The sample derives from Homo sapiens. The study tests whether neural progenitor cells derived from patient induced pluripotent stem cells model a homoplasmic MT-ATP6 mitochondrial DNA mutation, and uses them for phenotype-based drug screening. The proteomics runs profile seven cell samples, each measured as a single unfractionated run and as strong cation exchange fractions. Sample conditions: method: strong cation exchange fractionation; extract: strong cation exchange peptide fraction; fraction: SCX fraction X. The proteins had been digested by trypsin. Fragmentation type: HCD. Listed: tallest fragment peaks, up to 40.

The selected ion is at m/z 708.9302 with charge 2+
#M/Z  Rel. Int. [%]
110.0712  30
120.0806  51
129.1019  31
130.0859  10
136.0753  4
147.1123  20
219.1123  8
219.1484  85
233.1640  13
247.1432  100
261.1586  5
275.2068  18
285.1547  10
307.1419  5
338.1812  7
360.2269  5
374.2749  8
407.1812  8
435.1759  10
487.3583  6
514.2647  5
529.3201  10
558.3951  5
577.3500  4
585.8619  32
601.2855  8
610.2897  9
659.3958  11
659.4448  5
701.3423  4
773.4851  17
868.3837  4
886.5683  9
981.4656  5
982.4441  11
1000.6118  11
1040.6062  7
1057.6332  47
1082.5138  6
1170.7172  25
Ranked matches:
- VFIGNLNTALVKK [favoured]
- VFIGNLNTAIVKK [outside chance]
Neutral mass: 1415.846 Da
Annotated peaks (best match):
* 120.0806 = F immonium
* 129.1019 = y_1-H2O
* 130.0859 = y_1-NH3
* 147.1123 = y_1
* 219.1484 = a_2
* 233.1640 = internal-FI-CO
* 247.1432 = b_2
* 261.1586 = internal-FI
* 275.2068 = y_2
* 285.1547 = internal-IGN
* 360.2269 = b_3
* 374.2749 = y_3
* 487.3583 = y_4
* 514.2647 = b_5-NH3
* 529.3201 = y_10++
* 558.3951 = y_5
* 577.3500 = y_11-NH3++
* 585.8619 = y_11++
* 659.3958 = y_12++
* 659.4448 = y_6
* 773.4851 = y_7
* 886.5683 = y_8
* 1000.6118 = y_9
* 1040.6062 = y_10-NH3
* 1057.6332 = y_10
* 1170.7172 = y_11